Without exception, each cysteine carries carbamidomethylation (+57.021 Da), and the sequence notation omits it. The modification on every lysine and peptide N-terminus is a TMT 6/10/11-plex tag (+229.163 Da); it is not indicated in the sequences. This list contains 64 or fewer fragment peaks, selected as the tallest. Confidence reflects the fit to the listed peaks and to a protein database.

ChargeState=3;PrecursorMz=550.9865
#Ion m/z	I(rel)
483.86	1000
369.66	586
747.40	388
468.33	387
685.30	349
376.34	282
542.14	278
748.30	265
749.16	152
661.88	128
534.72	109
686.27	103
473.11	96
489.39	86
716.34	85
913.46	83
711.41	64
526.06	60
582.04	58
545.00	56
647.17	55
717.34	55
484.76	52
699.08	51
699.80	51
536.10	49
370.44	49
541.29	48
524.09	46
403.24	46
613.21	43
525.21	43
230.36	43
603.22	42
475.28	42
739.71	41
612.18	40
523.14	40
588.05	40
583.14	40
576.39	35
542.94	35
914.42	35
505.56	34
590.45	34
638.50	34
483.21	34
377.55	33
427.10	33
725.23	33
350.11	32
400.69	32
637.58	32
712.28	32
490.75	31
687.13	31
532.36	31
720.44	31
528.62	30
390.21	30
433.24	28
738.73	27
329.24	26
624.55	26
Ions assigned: nothing assigned
Best match: no confident match

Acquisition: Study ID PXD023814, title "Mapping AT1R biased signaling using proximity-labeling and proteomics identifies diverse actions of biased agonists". This one is from Homo sapiens. The sample: material: cells (streptavidin-enriched proximity-labeled proteins); genotype: doxycycline-inducible AT1R-APEX overexpression; extract: biotin-streptavidin enrichment; method: TMT multiplexed labeling, Orbitrap. Digestion: trypsin. Fragmented using CID. Expect fragment mass errors of up to 0.5 m/z.